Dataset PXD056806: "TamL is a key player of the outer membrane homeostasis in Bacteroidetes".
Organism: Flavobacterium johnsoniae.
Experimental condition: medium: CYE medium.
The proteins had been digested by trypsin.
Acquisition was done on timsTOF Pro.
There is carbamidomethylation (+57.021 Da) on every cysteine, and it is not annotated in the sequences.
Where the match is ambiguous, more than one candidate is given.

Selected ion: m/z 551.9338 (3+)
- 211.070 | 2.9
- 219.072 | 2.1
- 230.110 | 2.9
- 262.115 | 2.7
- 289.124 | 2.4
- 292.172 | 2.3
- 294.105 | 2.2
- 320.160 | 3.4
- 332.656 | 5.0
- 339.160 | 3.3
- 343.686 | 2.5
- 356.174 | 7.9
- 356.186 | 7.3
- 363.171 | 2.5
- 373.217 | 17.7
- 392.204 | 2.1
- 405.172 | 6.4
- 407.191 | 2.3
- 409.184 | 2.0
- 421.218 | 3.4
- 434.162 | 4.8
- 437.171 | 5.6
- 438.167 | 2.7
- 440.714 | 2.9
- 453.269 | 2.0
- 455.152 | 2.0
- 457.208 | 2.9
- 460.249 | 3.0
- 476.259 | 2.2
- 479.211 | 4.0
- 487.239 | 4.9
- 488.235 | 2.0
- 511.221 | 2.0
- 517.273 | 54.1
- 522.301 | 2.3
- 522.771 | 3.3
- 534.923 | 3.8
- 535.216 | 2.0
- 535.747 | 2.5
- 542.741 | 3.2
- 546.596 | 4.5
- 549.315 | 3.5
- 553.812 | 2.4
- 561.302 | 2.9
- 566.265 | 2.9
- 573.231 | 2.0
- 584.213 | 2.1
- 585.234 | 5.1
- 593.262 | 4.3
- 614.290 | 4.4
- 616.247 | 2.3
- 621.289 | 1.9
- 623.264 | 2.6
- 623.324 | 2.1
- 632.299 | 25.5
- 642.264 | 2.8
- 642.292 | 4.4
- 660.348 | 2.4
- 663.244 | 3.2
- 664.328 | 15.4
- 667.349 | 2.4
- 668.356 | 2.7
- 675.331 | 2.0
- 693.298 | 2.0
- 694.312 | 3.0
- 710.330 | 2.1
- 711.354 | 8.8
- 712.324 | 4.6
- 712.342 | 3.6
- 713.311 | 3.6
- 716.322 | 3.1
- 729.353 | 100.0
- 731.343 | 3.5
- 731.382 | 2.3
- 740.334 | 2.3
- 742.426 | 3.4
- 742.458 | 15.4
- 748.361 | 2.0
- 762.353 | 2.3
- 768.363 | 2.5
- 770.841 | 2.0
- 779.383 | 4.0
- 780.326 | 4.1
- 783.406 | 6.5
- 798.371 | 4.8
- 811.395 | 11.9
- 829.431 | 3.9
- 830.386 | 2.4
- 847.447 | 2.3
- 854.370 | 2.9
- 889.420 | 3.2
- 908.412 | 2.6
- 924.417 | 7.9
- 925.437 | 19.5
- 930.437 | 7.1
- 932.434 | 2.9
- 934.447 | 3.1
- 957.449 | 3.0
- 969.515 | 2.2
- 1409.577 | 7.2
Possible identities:
- VKYTGDFNPDGSPTR [firm, 99%]
Calculated monoisotopic mass: 1652.7794 Da
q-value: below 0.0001
Observed mass: 1652.780 Da
Residues the ladder does not order: V1-D6, P13-T14
Fragment assignments:
| m/z | ion |
|---|---|
| 729.353 | y7 |
| 517.273 | y5 |
| 632.299 | y6 |
| 925.437 | b8 |
| 373.217 | y3 |
| 664.328 | b6 |
| 811.395 | b7 |
| 356.174 | y7-H2O^2 |
| 1409.577 | y13-NH3 |
| 434.162 | int GDFN |
| 712.324 | y7-NH3 |
| 614.290 | y6-H2O |
| 460.249 | y4 |
| 262.115 | int FN |
| 908.412 | b8-NH3 |
| 740.334 | b14^2 |